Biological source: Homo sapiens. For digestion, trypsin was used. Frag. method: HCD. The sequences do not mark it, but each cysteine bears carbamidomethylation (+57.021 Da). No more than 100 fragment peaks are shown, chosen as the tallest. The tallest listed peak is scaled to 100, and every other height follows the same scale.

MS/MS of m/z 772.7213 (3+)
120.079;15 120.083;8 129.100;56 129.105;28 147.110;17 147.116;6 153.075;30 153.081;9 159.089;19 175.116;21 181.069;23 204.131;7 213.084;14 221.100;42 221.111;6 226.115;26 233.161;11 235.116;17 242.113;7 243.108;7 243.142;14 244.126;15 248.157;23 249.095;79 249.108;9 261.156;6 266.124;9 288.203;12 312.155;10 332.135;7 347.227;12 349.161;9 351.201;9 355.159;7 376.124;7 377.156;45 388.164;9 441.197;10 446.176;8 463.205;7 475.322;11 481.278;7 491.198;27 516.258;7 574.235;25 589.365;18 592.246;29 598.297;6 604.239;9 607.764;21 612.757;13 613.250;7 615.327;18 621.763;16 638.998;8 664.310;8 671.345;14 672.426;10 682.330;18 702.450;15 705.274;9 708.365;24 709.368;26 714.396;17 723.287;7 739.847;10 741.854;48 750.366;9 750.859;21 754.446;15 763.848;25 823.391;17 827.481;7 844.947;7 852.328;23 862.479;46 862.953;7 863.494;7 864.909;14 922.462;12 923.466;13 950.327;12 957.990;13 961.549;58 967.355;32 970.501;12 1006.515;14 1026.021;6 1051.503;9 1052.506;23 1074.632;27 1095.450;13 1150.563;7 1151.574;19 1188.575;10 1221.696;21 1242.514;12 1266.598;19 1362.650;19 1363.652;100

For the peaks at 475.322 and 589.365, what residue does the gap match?
Taking the difference yields 114.043, in agreement with asparagine (N), residue mass 114.043.

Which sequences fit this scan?
#1 [-17.0265]-QHQNTMEDKFIVCLNKVTK (0.99)

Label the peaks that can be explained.
- 249.10: b2
- 961.55: y8
- 862.48: y7
- 377.16: b3
- 221.10: a2
- 967.36: b8
- 592.25: b5
- 491.20: b4
- 1074.63: y9
- 574.24: b5-18
- 248.16: y2
- 852.33: b7
- 1221.70: y10
- 589.37: y5
- 147.11: y1
- 621.76: b10^2
- 702.45: y6
- 612.76: b10-18^2
- 1095.45: b9
- 347.23: y3
- 970.50: y16^2
- 1242.51: b10
- 950.33: b8-17
- 475.32: y4
- 705.27: b6-18
- 349.16: a3
- 388.16: internal-CLN
- 481.28: y8^2
- 613.25: b10-17^2
- 463.21: a4
- 862.95: y14^2
- 723.29: b6
- 516.26: internal-CLNK
- 1026.02: y17-17^2

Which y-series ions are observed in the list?
y1, y2, y3, y4, y5, y6, y7, y8, y9, y10, y14 and y16.

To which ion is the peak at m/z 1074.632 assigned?
For m/z 1074.632, the assignment is y9: the last 9 residues (IVCLNKVTK), charge 1+.

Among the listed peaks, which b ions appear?
b2, b3, b4, b5, b6, b7, b8, b9 and b10.